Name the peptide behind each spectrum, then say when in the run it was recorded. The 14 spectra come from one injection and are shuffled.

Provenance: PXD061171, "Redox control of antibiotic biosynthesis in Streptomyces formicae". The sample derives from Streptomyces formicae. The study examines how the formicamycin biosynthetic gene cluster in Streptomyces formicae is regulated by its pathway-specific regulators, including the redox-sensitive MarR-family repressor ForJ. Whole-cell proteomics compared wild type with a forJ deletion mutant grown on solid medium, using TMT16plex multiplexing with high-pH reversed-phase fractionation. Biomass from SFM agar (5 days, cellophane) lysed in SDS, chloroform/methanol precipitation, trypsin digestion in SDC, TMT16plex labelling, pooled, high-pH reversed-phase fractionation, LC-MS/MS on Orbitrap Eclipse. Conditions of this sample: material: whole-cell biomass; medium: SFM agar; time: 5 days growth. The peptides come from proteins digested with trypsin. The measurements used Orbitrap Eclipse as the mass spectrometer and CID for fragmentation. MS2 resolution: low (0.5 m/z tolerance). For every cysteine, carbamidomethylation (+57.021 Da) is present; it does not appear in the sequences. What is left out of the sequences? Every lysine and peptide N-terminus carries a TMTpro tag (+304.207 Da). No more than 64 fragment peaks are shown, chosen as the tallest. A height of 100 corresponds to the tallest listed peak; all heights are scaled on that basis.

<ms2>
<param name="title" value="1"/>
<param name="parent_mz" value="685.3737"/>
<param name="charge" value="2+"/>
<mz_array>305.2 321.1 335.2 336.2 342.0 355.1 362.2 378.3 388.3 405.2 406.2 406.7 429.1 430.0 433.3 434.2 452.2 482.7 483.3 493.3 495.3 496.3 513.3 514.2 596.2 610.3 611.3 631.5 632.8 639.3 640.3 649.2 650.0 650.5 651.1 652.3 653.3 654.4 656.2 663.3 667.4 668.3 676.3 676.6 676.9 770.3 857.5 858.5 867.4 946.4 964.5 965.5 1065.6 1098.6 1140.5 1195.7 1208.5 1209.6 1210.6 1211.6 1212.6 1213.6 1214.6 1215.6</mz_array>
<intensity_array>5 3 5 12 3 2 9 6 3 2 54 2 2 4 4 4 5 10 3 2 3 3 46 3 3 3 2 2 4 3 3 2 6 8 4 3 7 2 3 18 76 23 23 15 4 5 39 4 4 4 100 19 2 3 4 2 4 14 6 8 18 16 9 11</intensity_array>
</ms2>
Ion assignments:
- 964.5: y10
- 406.2: b1
- 513.3: y5
- 857.5: b6
- 676.3: precursor-H2O++
- 965.5: y10 isotope
- 482.7: y10++
- 378.3: a1
- 770.3: y8
- 867.4: y9
- 858.5: b6 isotope
- 946.4: y10-H2O
- 1098.6: b9
- 639.3: b4-H2O
- 495.3: y5-H2O
- 514.2: y5 isotope
- 1195.7: b10
Likeliest peptide: TPPGAEPGSPR
Certainty: 99%
Eluted at 37.1 min

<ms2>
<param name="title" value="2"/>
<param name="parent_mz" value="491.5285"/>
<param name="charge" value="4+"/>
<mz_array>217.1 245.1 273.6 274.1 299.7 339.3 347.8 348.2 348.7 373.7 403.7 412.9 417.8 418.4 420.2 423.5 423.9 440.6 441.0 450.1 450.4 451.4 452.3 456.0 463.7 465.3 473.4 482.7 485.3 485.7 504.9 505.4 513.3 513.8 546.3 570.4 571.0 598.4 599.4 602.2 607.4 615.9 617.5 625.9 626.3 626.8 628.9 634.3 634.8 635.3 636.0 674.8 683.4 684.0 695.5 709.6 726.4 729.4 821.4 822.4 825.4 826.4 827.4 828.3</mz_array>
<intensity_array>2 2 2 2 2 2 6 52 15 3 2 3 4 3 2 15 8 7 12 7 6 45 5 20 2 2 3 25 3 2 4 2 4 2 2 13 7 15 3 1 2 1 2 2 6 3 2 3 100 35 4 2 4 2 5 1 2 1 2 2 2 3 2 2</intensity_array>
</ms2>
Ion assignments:
- 634.8: b8++
- 348.2: y3++
- 451.4: y1
- 598.4: y2
- 570.4: b7++
- 695.5: y3
- 452.3: y1 isotope
- 683.4: b9++
- 599.4: y2 isotope
- 463.7: b5++
Likeliest peptide: VHQQEVNEPFK
Certainty: 98%
Eluted at 55.0 min

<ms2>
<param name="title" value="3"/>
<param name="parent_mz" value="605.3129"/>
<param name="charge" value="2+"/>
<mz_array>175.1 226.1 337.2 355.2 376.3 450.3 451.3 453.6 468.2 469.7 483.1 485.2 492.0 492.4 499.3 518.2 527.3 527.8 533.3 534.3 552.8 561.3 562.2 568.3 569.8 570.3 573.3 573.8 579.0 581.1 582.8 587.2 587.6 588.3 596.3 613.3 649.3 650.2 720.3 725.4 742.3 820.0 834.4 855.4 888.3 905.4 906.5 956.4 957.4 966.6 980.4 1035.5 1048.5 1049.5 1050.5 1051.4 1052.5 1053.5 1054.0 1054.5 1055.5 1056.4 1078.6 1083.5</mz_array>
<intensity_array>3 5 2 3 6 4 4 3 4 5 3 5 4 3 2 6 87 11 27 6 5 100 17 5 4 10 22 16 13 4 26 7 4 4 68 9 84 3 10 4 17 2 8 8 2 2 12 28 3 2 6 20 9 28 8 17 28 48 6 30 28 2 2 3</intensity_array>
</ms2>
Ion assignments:
- 561.3: y4
- 649.3: b4
- 596.3: precursor-H2O++
- 1035.5: b7
- 562.2: y4 isotope
- 906.5: b6
- 720.3: b5
- 834.4: y7
- 376.3: b1
- 534.3: b3
- 175.1: y1
- 650.2: b4 isotope
Likeliest peptide: ASADAWER
Certainty: 95%
Eluted at 46.8 min

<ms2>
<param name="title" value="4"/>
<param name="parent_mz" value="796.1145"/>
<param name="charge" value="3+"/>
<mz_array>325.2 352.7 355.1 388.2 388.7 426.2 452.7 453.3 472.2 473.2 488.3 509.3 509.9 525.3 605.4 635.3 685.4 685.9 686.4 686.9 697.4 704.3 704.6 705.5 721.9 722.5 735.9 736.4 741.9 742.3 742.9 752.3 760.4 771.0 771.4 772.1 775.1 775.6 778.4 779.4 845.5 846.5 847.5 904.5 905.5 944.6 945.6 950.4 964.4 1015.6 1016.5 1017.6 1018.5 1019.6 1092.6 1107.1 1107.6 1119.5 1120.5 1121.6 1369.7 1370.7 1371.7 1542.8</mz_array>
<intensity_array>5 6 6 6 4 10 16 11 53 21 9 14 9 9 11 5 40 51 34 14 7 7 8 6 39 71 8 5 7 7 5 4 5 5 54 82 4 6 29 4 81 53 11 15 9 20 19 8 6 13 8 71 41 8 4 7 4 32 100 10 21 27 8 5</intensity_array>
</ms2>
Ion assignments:
- 845.5: y7
- 1017.6: b8
- 771.4: b13++
- 846.5: y7 isotope
- 1018.5: b8 isotope
- 685.4: y12++
- 721.9: b12++
- 1369.7: y12
- 944.6: y8
- 452.7: b7++
- 904.5: b7
- 509.3: b8++
- 1015.6: y9
- 605.4: b4
- 488.3: y4
- 905.5: b7 isotope
- 950.4: b16++
- 1016.5: y9 isotope
- 704.6: b5
- 741.9: y13++
- 1107.1: b19++
- 388.2: b6++
- 352.7: b5++
- 775.6: b6
- 635.3: y5
Likeliest peptide: SAAAVAELPQEAVPLFEALR
Certainty: 99%
Eluted at 102.4 min

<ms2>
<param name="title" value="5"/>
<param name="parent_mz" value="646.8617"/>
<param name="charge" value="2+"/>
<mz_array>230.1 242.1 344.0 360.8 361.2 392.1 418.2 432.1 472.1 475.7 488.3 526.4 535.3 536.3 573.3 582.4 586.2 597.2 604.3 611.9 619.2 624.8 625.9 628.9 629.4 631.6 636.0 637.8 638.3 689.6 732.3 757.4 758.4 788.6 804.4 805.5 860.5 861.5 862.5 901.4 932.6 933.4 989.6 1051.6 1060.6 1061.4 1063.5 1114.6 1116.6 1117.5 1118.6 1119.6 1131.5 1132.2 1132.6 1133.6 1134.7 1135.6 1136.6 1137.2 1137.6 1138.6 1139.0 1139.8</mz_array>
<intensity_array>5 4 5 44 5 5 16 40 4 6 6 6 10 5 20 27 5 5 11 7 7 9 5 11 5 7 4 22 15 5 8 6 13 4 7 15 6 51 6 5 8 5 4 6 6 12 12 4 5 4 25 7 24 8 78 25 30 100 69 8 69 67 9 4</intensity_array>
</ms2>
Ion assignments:
- 861.5: b5
- 432.1: y4
- 1118.6: b8
- 637.8: precursor-H2O++
- 604.3: b3
- 732.3: b4
- 932.6: b6
- 1119.6: b8 isotope
- 862.5: b5 isotope
- 901.4: y8
- 392.1: b1
- 344.0: y3-NH3
- 933.4: b6 isotope
- 586.2: b3-H2O
- 361.2: y3
- 989.6: b7
Likeliest peptide: SLVQEAGER
Certainty: 99%
Eluted at 48.2 min

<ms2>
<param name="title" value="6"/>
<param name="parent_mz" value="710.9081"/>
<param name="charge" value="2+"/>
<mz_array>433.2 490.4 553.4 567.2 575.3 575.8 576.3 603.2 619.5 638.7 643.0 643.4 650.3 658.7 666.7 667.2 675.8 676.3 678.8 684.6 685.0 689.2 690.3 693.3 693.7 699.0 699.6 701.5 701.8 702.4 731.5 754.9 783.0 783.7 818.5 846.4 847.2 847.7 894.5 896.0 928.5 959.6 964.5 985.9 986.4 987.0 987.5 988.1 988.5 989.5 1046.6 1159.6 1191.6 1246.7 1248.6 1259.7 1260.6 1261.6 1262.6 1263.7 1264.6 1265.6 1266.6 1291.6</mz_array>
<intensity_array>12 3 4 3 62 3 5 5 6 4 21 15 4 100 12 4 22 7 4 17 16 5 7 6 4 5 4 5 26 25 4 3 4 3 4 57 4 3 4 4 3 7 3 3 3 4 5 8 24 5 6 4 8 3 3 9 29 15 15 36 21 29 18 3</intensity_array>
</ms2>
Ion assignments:
- 575.3: y5
- 846.4: b5
- 701.8: precursor-H2O++
- 988.5: y9
- 433.2: b1
- 959.6: b6
- 690.3: y6
- 1046.6: b7
- 989.5: y9 isotope
- 847.2: b5 isotope
- 1159.6: b8
- 731.5: b4
- 1246.7: b9
- 490.4: b2
Likeliest peptide: QGLQDLSISR
Certainty: 99%
Eluted at 62.1 min

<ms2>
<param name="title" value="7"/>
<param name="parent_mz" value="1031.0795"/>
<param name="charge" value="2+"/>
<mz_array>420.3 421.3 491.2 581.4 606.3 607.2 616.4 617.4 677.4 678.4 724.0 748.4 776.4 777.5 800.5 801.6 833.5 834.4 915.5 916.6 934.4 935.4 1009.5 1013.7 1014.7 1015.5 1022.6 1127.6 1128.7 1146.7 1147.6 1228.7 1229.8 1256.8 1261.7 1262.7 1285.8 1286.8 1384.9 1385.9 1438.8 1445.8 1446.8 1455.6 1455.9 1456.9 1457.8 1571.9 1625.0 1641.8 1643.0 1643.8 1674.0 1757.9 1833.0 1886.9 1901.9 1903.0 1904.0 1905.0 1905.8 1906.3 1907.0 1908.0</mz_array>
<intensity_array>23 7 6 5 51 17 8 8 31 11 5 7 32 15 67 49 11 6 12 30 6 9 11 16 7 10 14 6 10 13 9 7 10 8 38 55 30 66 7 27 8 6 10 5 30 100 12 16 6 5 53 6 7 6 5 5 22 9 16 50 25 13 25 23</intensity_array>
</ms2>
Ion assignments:
- 800.5: y8
- 606.3: b3
- 1261.7: b10
- 776.4: b5
- 677.4: b4
- 916.6: b7-H2O
- 1455.9: y15
- 1285.8: y13
- 420.3: b1
- 607.2: b3 isotope
- 777.5: b5 isotope
- 1146.7: b9
- 915.5: y9
- 678.4: b4 isotope
- 833.5: b6
- 1128.7: b9-H2O
- 1147.6: b9 isotope
- 1438.8: y15-NH3
- 616.4: y6
- 1228.7: y12
- 1384.9: y14
- 748.4: a5
- 421.3: b1 isotope
- 1625.0: y17-NH3
- 1127.6: y11
- 491.2: b2
- 934.4: b7
- 1445.8: b12
- 834.4: b6 isotope
- 1641.8: y17
Likeliest peptide: DADAVGTLVDALGAVITR
Certainty: 99%
Eluted at 110.8 min

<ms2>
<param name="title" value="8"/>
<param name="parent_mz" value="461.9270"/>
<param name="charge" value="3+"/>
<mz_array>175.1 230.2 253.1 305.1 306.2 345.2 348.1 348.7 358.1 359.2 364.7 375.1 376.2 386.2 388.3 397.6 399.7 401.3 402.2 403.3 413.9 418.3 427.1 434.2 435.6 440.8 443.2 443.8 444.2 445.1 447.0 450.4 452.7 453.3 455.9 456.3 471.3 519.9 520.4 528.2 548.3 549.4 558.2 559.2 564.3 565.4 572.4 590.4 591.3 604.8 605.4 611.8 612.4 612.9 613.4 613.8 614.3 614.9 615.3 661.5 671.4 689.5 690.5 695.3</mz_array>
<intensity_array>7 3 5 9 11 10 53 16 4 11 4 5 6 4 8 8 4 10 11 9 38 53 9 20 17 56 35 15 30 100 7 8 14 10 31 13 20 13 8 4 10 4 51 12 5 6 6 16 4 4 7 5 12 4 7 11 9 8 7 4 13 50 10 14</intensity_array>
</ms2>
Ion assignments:
- 348.1: y7++
- 558.2: y6
- 689.5: b4
- 413.9: b5++
- 443.2: y5
- 455.9: precursor-H2O+++
- 471.3: b6++ or b2-H2O
- 590.4: b3
- 695.3: y7
- 671.4: b4-H2O
- 559.2: y6 isotope
- 690.5: b4 isotope
- 397.6: y8++
- 175.1: y1
- 605.4: b10++
- 376.2: b1
- 572.4: b3-H2O
- 591.3: b3 isotope
- 386.2: y4
Likeliest peptide: ALTVHDGGPGR
Certainty: 99%
Eluted at 43.2 min

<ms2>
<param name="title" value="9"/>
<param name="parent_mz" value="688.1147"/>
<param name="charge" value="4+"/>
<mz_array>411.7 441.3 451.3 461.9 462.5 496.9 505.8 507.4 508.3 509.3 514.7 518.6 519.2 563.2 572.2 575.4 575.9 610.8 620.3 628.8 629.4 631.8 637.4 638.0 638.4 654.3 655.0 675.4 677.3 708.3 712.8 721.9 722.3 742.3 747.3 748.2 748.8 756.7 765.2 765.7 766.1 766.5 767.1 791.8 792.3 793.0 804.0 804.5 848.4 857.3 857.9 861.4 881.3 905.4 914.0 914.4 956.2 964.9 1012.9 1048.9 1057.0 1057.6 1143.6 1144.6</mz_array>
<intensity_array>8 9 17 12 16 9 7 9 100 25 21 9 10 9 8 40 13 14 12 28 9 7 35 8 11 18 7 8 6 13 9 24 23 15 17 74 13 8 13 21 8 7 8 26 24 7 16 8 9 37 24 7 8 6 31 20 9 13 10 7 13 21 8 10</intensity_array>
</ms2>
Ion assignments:
- 508.3: y2
- 575.4: y8++
- 857.3: b14++
- 637.4: y3
- 914.0: b15++
- 509.3: y2 isotope
- 721.9: b11++
- 654.3: y10++
- 451.3: y1
- 747.3: y12++
- 804.0: y13++
- 708.3: y4
- 1057.0: b18++
- 620.3: y3-NH3
- 507.4: b2
- 1143.6: b8
- 881.3: b6
- 411.7: y5++
- 861.4: y14++
- 677.3: b10-H2O++
Likeliest peptide: TTTGTDFDLDASAILTNAEGK
Certainty: 99%
Eluted at 90.6 min

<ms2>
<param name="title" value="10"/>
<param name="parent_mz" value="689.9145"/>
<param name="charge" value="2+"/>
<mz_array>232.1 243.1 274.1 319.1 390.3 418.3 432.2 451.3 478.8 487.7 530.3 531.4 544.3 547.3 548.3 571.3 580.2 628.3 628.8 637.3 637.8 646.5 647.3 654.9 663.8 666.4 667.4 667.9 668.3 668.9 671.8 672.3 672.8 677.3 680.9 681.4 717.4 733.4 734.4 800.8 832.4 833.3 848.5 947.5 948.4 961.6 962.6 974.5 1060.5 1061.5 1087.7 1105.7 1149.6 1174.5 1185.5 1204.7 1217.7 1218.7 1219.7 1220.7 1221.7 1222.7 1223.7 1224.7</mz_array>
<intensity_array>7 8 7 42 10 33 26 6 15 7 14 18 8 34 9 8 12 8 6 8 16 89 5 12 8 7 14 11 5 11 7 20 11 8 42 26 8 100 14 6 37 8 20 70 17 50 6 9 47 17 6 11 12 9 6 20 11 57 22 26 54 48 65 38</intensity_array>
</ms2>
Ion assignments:
- 733.4: y7
- 646.5: b3
- 961.6: y9
- 680.9: precursor-H2O++
- 418.3: b1
- 848.5: y8
- 1204.7: b9
- 531.4: b2
- 734.4: y7 isotope
- 1105.7: b8
- 390.3: a1
- 974.5: b7-H2O
- 717.4: b4
- 962.6: y9 isotope
- 1087.7: b8-H2O
- 647.3: b3 isotope
Likeliest peptide: LLDASSTLVR
Certainty: 99%
Eluted at 75.8 min

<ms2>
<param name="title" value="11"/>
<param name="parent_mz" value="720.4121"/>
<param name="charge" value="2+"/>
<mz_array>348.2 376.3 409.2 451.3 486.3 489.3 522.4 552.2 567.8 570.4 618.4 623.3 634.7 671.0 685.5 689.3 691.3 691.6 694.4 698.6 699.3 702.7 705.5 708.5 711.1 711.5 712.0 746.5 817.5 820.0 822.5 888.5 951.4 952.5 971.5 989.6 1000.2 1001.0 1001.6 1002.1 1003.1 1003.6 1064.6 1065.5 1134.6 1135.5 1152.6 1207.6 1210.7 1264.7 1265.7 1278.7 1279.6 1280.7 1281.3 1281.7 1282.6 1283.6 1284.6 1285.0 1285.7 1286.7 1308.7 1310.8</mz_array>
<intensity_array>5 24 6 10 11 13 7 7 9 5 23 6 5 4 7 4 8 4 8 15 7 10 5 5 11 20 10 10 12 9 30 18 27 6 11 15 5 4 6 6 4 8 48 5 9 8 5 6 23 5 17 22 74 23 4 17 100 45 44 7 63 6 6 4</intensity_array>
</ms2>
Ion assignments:
- 1064.6: y9
- 822.5: y7
- 951.4: y8
- 376.3: b1
- 618.4: b3
- 711.5: precursor-H2O++
- 888.5: b6
- 1265.7: b9
- 989.6: b7
- 489.3: b2
- 817.5: b5
- 971.5: b7-H2O
- 746.5: b4
- 451.3: y3
- 1134.6: b8-H2O
- 694.4: y6
- 552.2: y4
- 623.3: y5
- 952.5: y8 isotope
- 1065.5: y9 isotope
- 1152.6: b8
Likeliest peptide: AIEQAATYLR
Certainty: 99%
Eluted at 72.0 min

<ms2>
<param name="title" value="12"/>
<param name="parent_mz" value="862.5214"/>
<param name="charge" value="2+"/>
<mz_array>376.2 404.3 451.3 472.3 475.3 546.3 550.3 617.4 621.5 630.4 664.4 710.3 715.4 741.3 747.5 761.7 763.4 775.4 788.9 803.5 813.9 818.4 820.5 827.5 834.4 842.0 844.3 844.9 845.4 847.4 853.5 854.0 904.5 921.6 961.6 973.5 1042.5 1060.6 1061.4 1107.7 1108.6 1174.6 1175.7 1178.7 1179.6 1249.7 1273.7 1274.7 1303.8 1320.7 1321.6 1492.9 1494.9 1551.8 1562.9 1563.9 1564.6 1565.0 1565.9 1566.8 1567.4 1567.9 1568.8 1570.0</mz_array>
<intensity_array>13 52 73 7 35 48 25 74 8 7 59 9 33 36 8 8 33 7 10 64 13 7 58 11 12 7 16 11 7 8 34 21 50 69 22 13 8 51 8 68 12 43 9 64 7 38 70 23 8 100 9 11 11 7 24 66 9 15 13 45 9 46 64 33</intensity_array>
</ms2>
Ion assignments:
- 1320.7: y10
- 617.4: b4
- 451.3: y1
- 1273.7: b10
- 921.6: y6
- 1107.7: y7
- 803.5: b5
- 1178.7: y8
- 664.4: y3
- 820.5: y5
- 404.3: b1
- 1060.6: b8
- 904.5: b6
- 546.3: b3
- 1174.6: b9
- 1249.7: y9
- 475.3: b2
- 853.5: precursor-H2O++
- 763.4: y4
- 550.3: y2
- 1274.7: b10 isotope
- 961.6: b7
- 376.2: a1
- 1108.6: y7 isotope
- 1175.7: b9 isotope
- 1321.6: y10 isotope
- 1303.8: y10-NH3
- 1042.5: b8-H2O
- 1061.4: b8 isotope
- 1179.6: y8 isotope
- 775.4: a5
Likeliest peptide: VAAAWTGVNVK
Certainty: 99%
Eluted at 74.3 min

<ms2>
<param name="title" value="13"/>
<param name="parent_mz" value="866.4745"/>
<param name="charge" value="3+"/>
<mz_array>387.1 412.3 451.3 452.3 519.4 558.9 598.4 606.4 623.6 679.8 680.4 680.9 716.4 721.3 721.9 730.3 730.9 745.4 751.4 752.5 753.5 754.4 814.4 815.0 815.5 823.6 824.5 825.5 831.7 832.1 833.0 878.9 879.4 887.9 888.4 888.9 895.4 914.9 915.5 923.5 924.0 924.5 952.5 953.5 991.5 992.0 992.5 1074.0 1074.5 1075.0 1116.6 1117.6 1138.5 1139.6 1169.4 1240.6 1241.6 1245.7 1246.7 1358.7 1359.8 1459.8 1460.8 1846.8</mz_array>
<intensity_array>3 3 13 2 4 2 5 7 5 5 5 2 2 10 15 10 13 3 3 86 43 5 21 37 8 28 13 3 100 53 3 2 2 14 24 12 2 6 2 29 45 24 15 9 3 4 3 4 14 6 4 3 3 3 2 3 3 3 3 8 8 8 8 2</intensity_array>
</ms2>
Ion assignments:
- 752.5: y4
- 924.0: b14++
- 753.5: y4 isotope
- 823.6: y5 or b12++
- 888.4: b6
- 814.4: b12-H2O++
- 952.5: y6
- 887.9: b13++
- 1074.5: b17++
- 730.9: b11++
- 451.3: y1
- 721.3: b11-H2O++
- 953.5: y6 isotope
- 1459.8: b11
- 1358.7: b10
- 1460.8: b11 isotope
- 1359.8: b10 isotope
- 606.4: b3
- 598.4: y2
- 679.8: b10++
- 519.4: b2
- 1116.6: b8
- 412.3: y5++
- 1117.6: b8 isotope
- 1245.7: b9
- 991.5: b16-H2O++
- 1138.5: y7
- 452.3: y1 isotope
Likeliest peptide: TLSPGQEVELTWEAPGFK
Certainty: 99%
Eluted at 91.6 min

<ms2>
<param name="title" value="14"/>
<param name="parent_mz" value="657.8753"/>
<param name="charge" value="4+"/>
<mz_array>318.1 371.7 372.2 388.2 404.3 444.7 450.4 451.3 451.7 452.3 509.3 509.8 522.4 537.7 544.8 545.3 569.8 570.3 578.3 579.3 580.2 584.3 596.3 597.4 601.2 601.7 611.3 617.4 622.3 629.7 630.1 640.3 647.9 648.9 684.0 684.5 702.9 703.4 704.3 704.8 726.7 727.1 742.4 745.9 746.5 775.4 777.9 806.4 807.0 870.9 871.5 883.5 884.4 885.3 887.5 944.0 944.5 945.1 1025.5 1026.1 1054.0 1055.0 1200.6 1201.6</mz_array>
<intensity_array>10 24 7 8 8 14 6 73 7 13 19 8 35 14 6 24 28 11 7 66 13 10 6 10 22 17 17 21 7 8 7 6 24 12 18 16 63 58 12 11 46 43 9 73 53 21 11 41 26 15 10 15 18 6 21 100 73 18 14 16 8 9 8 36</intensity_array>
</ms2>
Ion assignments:
- 944.0: b14++
- 451.3: y1
- 745.9: b11++
- 579.3: y3
- 806.4: y11++
- 522.4: y2
- 569.8: y7++
- 647.9: y8++
- 371.7: y4++
- 887.5: b13++
- 775.4: b5
- 611.3: b9++
- 870.9: y12++
- 1025.5: b15++
- 580.2: y3 isotope
- 777.9: y10++
- 704.8: y9++
- 742.4: y4
- 404.3: b1
- 1054.0: b16++
Likeliest peptide: VAGQDLEGFLRPWLYGAK
Certainty: 99%
Eluted at 101.0 min